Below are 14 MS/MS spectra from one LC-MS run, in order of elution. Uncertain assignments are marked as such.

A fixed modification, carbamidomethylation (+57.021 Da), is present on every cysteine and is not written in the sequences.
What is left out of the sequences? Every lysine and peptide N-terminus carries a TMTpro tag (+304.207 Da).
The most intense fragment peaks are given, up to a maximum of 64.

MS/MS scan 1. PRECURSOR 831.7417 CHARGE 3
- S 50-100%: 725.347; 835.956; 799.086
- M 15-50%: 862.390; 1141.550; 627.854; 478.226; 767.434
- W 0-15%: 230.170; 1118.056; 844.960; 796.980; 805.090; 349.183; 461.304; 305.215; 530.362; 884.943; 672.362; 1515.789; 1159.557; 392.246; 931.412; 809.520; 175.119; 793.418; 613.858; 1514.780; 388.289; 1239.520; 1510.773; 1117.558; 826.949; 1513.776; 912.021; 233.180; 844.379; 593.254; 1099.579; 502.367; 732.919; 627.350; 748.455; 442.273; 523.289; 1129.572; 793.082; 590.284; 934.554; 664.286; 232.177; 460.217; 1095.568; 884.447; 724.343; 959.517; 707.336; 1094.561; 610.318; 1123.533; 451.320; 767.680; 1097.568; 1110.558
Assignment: SMSDPKPLS[Phospho]PTADESSR (prob. 99%)
Assigned peaks:
- 175.12: y1
- 305.22: tag ion
- 349.18: y3
- 392.25: b1
- 460.22: y4-H2O
- 478.23: y4
- 502.37: internal-PK-CO
- 523.29: b2
- 530.36: internal-PK
- 593.25: y5
- 610.32: b3
- 627.85: b6++
- 664.29: y6
- 707.34: b4-H2O
- 725.35: b4
- 732.92: b8++
- 767.43: b9-H3PO4++
- 799.09: prec-H3PO4+++
- 835.96: y13-H3PO4++
- 844.38: y8-H2O
- 862.39: y8
- 884.94: y13++
- 931.41: y9-H3PO4
- 959.52: b13-H3PO4++
- 1141.55: y11-H3PO4
- 1239.52: y11

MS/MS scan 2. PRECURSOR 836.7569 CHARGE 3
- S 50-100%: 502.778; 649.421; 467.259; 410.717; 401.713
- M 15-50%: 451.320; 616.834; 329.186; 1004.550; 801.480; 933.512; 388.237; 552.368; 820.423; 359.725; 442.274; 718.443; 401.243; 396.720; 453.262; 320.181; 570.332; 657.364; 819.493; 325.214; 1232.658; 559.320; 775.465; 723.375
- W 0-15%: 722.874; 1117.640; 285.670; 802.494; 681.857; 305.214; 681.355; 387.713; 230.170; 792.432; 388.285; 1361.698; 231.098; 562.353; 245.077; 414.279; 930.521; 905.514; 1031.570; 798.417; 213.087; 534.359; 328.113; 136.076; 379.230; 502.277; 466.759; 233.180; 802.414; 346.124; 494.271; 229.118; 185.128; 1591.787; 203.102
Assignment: HQSYLALDETETS[Phospho]PTK (prob. 99%)
Assigned peaks:
- 136.08: immonium Y
- 185.13: internal-LA
- 203.10: internal-ET-CO
- 213.09: internal-ET-H2O
- 229.12: internal-LD
- 231.10: internal-ET
- 245.08: internal-DE
- 285.67: b2++
- 305.21: tag ion
- 320.18: b3-H2O++
- 325.21: y3++
- 328.11: internal-DET-H2O
- 329.19: b3++
- 346.12: internal-DET
- 359.73: y4-H3PO4++
- 401.71: b4-H2O++
- 410.72: b4++
- 414.28: a1
- 442.27: b1
- 451.32: y1
- 467.26: b5++
- 502.78: b6++
- 534.36: y2-H2O
- 552.37: y2
- 559.32: b7++
- 570.33: b2
- 616.83: b8++
- 649.42: y3
- 657.36: b3
- 681.36: b9++
- 681.86: b9++ 13C
- 718.44: y4-H3PO4
- 722.87: b10-H2O++
- 723.38: b10-H2O++ 13C
- 792.43: a4
- 802.41: b4-H2O
- 819.49: y5-H3PO4
- 820.42: b4
- 905.51: a5
- 933.51: b5
- 1004.55: b6
- 1117.64: b7
- 1232.66: b8
- 1361.70: b9
- 1591.79: b11

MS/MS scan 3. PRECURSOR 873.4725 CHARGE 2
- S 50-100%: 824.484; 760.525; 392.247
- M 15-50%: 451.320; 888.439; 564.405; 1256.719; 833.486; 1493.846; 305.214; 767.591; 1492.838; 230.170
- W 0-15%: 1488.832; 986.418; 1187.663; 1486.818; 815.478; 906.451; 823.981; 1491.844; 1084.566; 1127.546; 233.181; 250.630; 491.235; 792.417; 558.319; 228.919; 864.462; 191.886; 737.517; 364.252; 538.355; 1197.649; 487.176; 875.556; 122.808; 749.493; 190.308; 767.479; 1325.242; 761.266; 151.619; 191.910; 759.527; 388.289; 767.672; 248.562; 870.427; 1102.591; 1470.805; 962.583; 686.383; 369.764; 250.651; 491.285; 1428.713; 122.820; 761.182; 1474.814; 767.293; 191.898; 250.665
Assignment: SPS[Phospho]QSDPVLK (prob. 95%)
Assigned peaks:
- 305.21: tag ion
- 364.25: a1
- 392.25: b1
- 451.32: y1
- 558.32: b3-H3PO4
- 564.41: y2
- 686.38: b4-H3PO4
- 760.53: y4
- 824.48: prec-H3PO4++
- 864.46: prec-H2O++
- 875.56: y5
- 888.44: b6-H3PO4
- 962.58: y6
- 986.42: b6
- 1084.57: b8-H3PO4
- 1197.65: b9-H3PO4
- 1256.72: y9-H3PO4

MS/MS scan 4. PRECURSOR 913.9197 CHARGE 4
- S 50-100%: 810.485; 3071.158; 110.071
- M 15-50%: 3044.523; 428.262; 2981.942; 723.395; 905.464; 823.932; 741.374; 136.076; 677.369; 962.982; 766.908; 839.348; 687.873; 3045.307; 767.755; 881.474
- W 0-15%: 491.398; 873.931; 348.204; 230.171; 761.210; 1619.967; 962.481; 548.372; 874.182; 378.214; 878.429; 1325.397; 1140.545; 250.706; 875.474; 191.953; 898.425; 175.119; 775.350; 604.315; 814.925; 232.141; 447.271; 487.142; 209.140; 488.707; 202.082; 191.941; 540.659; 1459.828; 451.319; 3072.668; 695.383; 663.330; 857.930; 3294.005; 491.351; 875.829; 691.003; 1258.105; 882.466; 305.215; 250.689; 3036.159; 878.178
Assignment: ERPISMINEASNYNM[Oxidation]ASDYAVHPM[Oxidation]S[Phospho]PVGR (prob. 90%)
Assigned peaks:
- 110.07: immonium H
- 136.08: immonium Y
- 175.12: y1
- 232.14: y2
- 305.22: tag ion
- 428.26: y4
- 488.71: y8++
- 687.87: b9++
- 723.40: b10++
- 741.37: y7-H3PO4
- 766.91: b11++
- 775.35: y7-CH4SO
- 814.93: b12-H2O++
- 823.93: b12++
- 839.35: y7
- 878.43: y8-H3PO4
- 905.46: b13++
- 962.48: b14++
- 962.98: b14++ 13C
- 3045.31: y27-H2O

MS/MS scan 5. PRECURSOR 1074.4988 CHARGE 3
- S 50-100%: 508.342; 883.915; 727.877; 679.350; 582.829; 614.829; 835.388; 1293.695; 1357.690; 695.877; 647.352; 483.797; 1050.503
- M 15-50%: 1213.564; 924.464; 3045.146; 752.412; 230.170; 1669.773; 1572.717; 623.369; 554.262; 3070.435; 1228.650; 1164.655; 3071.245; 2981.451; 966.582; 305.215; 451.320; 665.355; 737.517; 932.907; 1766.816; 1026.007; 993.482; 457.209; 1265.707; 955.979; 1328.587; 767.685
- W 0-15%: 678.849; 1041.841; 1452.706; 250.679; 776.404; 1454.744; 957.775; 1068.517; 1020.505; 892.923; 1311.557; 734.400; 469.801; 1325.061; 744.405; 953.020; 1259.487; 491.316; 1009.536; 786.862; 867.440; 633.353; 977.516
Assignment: KNDM[Oxidation]DEPPPFDYGS[Phospho]GDEDGK (prob. 99%)
Assigned peaks:
- 305.22: tag ion
- 451.32: y1
- 457.21: internal-PPFD
- 483.80: b3++
- 491.32: y2-NH3
- 508.34: y2
- 554.26: internal-PPPFD
- 614.83: b5++
- 623.37: y3
- 679.35: b6++
- 727.88: b7++
- 734.40: y4-H2O
- 737.52: b1
- 752.41: y4
- 776.40: b8++
- 786.86: y12-H3PO4++
- 835.39: y13-H3PO4++
- 867.44: y5
- 883.92: y14-H3PO4++
- 924.46: y6
- 932.91: y14++
- 955.98: b11++
- 966.58: b3
- 993.48: y7-H3PO4
- 1041.84: prec-H3PO4+++
- 1050.50: y8-H3PO4
- 1164.66: b5-CH4SO
- 1213.56: y9-H3PO4
- 1228.65: b5
- 1293.70: b6-CH4SO
- 1328.59: y10-H3PO4
- 1357.69: b6
- 1454.74: b7
- 1572.72: y12-H3PO4
- 1669.77: y13-H3PO4
- 1766.82: y14-H3PO4

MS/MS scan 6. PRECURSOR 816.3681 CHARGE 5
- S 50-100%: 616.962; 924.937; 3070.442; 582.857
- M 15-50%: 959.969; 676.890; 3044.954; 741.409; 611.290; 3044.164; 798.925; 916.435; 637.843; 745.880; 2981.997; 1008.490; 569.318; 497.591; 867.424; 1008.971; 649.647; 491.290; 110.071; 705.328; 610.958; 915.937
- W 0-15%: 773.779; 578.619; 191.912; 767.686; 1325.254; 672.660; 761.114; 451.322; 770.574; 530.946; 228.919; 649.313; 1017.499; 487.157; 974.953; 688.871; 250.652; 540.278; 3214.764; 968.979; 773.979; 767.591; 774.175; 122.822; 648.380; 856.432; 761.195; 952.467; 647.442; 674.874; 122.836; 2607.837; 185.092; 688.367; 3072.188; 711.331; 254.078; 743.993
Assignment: SVRDEVFHTDQDDPSS[Phospho]S[Phospho]DDEGMPYTRPVK (prob. 35%); SVRDEVFHTDQDDPS[Phospho]SS[Phospho]DDEGMPYTRPVK (prob. 35%); SVRDEVFHTDQDDPS[Phospho]S[Phospho]SDDEGMPYTRPVK (prob. 25%)
Assigned peaks for the first candidate:
- 110.07: immonium H
- 185.09: internal-PS
- 451.32: y1
- 497.59: b10+++
- 540.28: b11+++
- 569.32: b7++
- 578.62: b12+++
- 582.86: y7++
- 616.96: b13+++
- 637.84: b8++
- 647.44: y3
- 648.38: y8++
- 649.31: b14+++
- 649.65: b14+++ 13C
- 676.89: y9++
- 688.37: b9++
- 688.87: b9++ 13C
- 741.41: y10++
- 743.99: y16+++
- 745.88: b10++
- 798.93: y11++
- 856.43: y12++
- 867.42: b12++
- 915.94: b13-H2O++
- 916.44: b13-NH3++
- 924.94: b13++

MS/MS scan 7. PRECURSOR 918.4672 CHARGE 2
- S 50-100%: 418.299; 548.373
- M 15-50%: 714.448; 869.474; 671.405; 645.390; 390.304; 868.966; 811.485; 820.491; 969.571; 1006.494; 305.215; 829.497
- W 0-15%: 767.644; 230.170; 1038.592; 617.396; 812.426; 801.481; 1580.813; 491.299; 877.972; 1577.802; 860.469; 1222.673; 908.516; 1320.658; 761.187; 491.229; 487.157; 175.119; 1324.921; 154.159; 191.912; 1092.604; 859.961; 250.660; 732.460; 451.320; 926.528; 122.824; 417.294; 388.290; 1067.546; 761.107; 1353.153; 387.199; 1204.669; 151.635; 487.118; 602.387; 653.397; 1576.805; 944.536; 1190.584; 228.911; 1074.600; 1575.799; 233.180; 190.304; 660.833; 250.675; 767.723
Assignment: LPSS[Phospho]PASPS[Phospho]PK (prob. 98%)
Assigned peaks:
- 305.22: tag ion
- 390.30: a1
- 418.30: b1
- 451.32: y1
- 548.37: y2
- 602.39: b3
- 617.40: y3-H3PO4
- 660.83: y10-H3PO4++
- 671.41: b4-H3PO4
- 714.45: y4-H3PO4
- 801.48: y5-H3PO4
- 812.43: y4
- 869.47: prec-H3PO4++
- 926.53: b7-H3PO4
- 969.57: y7-H3PO4
- 1006.49: b7-H2O
- 1067.55: y7
- 1190.58: b9-H3PO4
- 1320.66: y10-H3PO4

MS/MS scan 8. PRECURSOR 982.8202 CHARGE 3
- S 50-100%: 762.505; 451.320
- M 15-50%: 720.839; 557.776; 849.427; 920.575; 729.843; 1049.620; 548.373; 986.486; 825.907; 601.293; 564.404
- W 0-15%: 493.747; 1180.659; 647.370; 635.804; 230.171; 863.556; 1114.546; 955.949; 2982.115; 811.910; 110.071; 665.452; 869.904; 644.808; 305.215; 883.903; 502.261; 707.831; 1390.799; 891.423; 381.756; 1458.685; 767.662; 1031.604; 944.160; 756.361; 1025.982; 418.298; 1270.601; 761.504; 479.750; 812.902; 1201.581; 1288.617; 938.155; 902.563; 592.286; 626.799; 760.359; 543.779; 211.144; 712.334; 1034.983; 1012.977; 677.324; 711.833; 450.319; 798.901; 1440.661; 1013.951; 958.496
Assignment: LNDSDHQSSTS[Phospho]PLMEGTPTIK (prob. 90%)
Assigned peaks:
- 110.07: immonium H
- 211.14: internal-PL
- 305.22: tag ion
- 381.76: y4++
- 418.30: b1
- 451.32: y1
- 493.75: b6++
- 557.78: b7++
- 564.40: y2
- 592.29: b8-H2O++
- 601.29: b8++
- 635.80: b9-H2O++
- 644.81: b9++
- 647.37: b3
- 665.45: y3
- 729.84: b11-H3PO4++
- 762.51: y4
- 849.43: b5
- 863.56: y5
- 883.90: b13++
- 902.56: y6-H2O
- 920.58: y6
- 958.50: a6
- 986.49: b6
- 1013.95: b15++
- 1031.60: y7-H2O
- 1049.62: y7
- 1114.55: b7
- 1180.66: y8
- 1201.58: b8
- 1270.60: b9-H2O
- 1288.62: b9
- 1390.80: y10
- 1458.69: b11-H3PO4

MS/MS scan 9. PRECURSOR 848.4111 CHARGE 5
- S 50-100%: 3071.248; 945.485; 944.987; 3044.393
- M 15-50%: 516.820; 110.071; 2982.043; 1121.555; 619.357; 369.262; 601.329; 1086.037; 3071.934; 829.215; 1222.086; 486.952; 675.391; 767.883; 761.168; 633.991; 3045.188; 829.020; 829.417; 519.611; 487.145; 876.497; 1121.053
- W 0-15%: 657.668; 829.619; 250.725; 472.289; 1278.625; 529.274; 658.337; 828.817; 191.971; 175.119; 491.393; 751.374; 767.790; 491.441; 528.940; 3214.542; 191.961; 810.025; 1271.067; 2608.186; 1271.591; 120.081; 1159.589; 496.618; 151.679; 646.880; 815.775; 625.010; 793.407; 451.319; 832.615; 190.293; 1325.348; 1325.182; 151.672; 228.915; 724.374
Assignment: KPES[Phospho]PYGHLSDAPDS[Phospho]PRPVMTSEDSGLFSPIR (prob. 90%)
Assigned peaks:
- 110.07: immonium H
- 120.08: immonium F
- 175.12: y1
- 369.26: b1++
- 472.29: y4
- 516.82: b4-H3PO4++
- 528.94: b8+++
- 529.27: b8+++ 13C
- 619.36: y5
- 633.99: b11+++
- 646.88: b6-H3PO4++
- 657.67: b12+++
- 675.39: b7-H3PO4++
- 724.37: b7++
- 828.82: prec-H3PO4^5
- 829.02: prec-H3PO4^5 13C
- 829.22: prec-H3PO4^5 13C2
- 829.42: prec-H3PO4^5 13C3
- 876.50: y8
- 944.99: y17++
- 945.49: y17++ 13C
- 1121.05: y21-H3PO4++
- 1121.56: y21-H3PO4++ 13C
- 1222.09: y23-H3PO4++
- 1271.07: y23++
- 1278.63: y24-H3PO4++

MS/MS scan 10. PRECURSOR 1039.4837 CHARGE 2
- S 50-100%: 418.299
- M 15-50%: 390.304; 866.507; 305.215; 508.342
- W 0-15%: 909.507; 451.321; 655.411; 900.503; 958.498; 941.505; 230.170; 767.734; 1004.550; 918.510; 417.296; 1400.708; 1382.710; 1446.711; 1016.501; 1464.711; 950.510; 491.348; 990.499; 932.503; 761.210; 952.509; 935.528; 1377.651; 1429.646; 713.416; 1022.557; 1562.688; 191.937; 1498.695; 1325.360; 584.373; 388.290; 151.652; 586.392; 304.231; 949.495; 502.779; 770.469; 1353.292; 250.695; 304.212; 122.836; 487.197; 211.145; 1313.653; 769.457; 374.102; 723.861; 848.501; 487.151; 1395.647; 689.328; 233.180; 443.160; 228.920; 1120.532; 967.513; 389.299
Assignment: IPS[Phospho]EM[Oxidation]SS[Phospho]PNFGK (prob. 95%)
Assigned peaks:
- 305.22: tag ion
- 390.30: a1
- 418.30: b1
- 451.32: y1
- 508.34: y2
- 584.37: b3-H3PO4
- 655.41: y3
- 713.42: b4-H3PO4
- 769.46: y4
- 866.51: y5
- 935.53: y6-H3PO4
- 990.50: prec-H3PO4++
- 1022.56: y7-H3PO4
- 1120.53: y7
- 1562.69: y11-H3PO4

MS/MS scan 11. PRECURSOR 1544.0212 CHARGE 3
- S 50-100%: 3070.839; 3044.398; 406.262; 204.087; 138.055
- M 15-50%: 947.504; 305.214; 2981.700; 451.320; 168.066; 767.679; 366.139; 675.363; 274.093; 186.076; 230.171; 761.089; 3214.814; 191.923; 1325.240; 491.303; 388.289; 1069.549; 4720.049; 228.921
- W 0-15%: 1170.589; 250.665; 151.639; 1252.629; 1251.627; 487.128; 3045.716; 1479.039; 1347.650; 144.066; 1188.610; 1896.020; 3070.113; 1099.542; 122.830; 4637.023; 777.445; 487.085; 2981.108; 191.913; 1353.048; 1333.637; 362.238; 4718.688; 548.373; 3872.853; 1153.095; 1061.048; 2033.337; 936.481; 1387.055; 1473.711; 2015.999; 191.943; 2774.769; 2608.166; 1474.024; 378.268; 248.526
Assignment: TPGDFNYAYQKPENAAGS[Phospho]PDEEDYDYES[Phospho]QEK (prob. 90%)
Assigned peaks:
- 305.21: tag ion
- 378.27: a1
- 406.26: b1
- 451.32: y1
- 675.36: b4
- 777.45: y4-H3PO4
- 936.48: b6
- 947.50: b11++
- 1069.55: y6-H3PO4
- 1099.54: b7
- 1153.10: b15++
- 1188.61: b16++
- 1251.63: b18-H3PO4++
- 1333.64: b9
- 1347.65: y8-H3PO4

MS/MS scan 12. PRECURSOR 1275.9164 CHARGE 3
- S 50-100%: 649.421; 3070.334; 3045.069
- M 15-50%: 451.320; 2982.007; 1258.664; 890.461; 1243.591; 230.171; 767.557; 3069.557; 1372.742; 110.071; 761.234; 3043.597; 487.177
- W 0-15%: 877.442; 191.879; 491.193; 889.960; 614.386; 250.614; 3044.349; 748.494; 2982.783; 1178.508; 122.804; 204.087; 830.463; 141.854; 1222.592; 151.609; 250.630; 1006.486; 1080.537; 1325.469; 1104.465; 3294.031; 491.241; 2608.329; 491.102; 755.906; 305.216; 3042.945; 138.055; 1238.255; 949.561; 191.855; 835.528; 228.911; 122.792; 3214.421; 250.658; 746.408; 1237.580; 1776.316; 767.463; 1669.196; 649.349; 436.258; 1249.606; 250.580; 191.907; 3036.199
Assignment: M[Oxidation]QS[Phospho]LDEPWTEEEGDGPDHPYYNSVPTK (prob. 90%)
Assigned peaks:
- 110.07: immonium H
- 305.22: tag ion
- 451.32: y1
- 649.42: y3
- 746.41: y10-H2O++
- 748.49: y4
- 835.53: y5
- 877.44: b5-H3PO4
- 889.96: y13++
- 890.46: y13++ 13C
- 949.56: y6
- 1006.49: b6-H3PO4
- 1104.47: b6
- 1178.51: b18-H3PO4++
- 1258.66: y8-NH3
- 1372.74: y9

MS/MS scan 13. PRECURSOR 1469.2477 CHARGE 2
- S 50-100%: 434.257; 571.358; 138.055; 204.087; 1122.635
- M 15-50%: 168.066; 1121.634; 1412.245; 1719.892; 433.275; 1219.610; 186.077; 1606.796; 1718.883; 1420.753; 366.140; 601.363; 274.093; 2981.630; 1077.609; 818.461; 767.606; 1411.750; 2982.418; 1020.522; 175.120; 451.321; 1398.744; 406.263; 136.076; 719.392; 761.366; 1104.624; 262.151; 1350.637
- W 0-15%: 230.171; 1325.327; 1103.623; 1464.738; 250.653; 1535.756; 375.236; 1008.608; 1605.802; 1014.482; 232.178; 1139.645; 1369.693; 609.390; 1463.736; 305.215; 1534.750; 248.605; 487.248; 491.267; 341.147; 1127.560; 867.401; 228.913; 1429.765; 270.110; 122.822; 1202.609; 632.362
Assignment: EPTSVSDSENIAAIPSPVTS[Phospho]PVLSR (prob. 85%); EPTSVSDSENIAAIPS[Phospho]PVTSPVLSR (prob. 10%)
Assigned peaks for the first candidate:
- 175.12: y1
- 262.15: y2
- 305.22: tag ion
- 375.24: y3
- 406.26: a1
- 434.26: b1
- 571.36: y5
- 632.36: b3
- 719.39: b4
- 818.46: b5
- 1020.52: b7
- 1121.63: y11-H3PO4
- 1122.64: y11-H3PO4 13C
- 1219.61: y11
- 1350.64: b10
- 1463.74: b11
- 1464.74: b11 13C
- 1534.75: b12
- 1535.76: b12 13C
- 1605.80: b13
- 1718.88: b14
- 1719.89: b14 13C

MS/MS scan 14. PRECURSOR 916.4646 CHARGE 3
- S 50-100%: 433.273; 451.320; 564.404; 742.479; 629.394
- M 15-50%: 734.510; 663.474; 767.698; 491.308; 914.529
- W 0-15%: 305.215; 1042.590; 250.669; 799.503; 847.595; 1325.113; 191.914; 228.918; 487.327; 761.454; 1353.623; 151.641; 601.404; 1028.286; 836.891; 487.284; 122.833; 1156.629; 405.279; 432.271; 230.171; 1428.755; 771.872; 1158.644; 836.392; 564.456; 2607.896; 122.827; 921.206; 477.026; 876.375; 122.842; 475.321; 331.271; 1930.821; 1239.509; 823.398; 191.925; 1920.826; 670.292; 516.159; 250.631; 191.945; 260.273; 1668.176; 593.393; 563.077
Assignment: QPVIGDQNSDS[Phospho]DEMLAVLK (prob. 55%); QPVIGDQNS[Phospho]DSDEMLAVLK (prob. 40%)
Assigned peaks for the first candidate:
- 305.22: tag ion
- 405.28: a1
- 433.27: b1
- 451.32: y1
- 564.40: y2
- 601.40: a3
- 629.39: b3
- 663.47: y3
- 734.51: y4
- 742.48: b4
- 799.50: b5
- 847.60: y5
- 914.53: b6
- 1042.59: b7
- 1156.63: b8

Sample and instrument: Sampled organism(s): Mus musculus. The study characterises knock-in mice carrying a human autism-linked Dyrk1a frameshift mutation (I48K) and tests whether early chronic lithium treatment rescues their phenotypes. Whole-brain phospho-proteomes were compared between wild-type and mutant mice, vehicle- or lithium-treated, at postnatal day 21. Only two fraction runs are deposited, so each run likely holds several conditions. Whole brains snap-frozen, trypsin-digested, fractionated by solid-phase extraction; phosphopeptides enriched by site-specific antibody immunoaffinity (protein A beads); LC-MS/MS on Orbitrap Fusion. Conditions of this sample: material: whole brain; time: postnatal day 21; extract: phosphopeptide immunoaffinity enrichment. Proteins were cut into peptides with trypsin. Instrument: Orbitrap Fusion, HCD.